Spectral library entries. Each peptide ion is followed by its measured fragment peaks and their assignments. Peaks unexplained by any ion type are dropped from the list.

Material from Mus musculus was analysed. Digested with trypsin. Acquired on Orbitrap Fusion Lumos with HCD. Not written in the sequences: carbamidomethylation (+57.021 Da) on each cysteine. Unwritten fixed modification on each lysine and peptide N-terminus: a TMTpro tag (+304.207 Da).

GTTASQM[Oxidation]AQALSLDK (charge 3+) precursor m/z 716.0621
305.215  37% tag ion; 347.139  29% int(QM[Oxidation]A); 451.321  100% y1; 463.284  32% b2; 564.333  27% b3; 566.348  88% y2; 635.370  80% b4; 679.434  42% y3; 722.403  39% b5; 766.465  80% y4
850.455  60% b6; 879.548  42% y5; 950.584  20% y6
Confidence: very high, 99%